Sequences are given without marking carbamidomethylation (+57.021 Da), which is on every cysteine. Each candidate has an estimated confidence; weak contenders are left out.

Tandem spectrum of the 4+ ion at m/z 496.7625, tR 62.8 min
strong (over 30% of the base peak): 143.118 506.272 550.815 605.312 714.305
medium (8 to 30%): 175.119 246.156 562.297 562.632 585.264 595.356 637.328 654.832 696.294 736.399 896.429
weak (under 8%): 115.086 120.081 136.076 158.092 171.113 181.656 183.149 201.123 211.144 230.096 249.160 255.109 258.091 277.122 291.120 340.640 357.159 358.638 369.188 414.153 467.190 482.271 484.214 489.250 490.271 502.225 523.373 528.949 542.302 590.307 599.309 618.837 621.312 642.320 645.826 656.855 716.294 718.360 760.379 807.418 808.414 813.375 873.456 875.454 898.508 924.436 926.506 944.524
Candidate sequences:
  AVETDRPDPLIRDPYAR 99%
PTMs: none
Molecular formula: C86H138N26O28
Calculated monoisotopic mass: 1983.0174 Da
Explained intensity: 63%
Cleavages seen: 8 of 16
Species: Mycobacterium tuberculosis
Order taken from the database: A1-V2, T4-D5, P7-D8, P9-D13, P14-Y15
Fragment assignments:
m/z 136.076: immonium Y
m/z 143.118: a2
m/z 158.092: y1-NH3
m/z 171.113: b2
m/z 175.119: y1
m/z 183.149: PL-CO internal
m/z 211.144: PL internal
m/z 246.156: y2
m/z 369.188: DRP internal
m/z 482.271: IRDP internal
m/z 484.214: DRPD internal
m/z 489.250: y4-NH3
m/z 490.271: y12+++
m/z 502.225: ETDR internal
m/z 506.272: y4
m/z 542.302: y9-NH3++
m/z 550.815: y9++
m/z 562.297: y14+++
m/z 562.632: y14+++ isotope
m/z 595.356: PLIRD internal
m/z 605.312: y15+++
m/z 656.855: y11++
m/z 760.379: y6-NH3
m/z 873.456: y7-NH3

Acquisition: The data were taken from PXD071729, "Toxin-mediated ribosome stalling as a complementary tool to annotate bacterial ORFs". The sample originates from Mycobacterium tuberculosis H37Rv. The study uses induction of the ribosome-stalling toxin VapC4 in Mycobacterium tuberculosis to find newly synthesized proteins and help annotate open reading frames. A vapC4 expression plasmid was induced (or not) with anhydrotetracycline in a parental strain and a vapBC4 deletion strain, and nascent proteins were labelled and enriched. The protein sample was treated with trypsin for digestion. The spectra were recorded on Orbitrap Eclipse.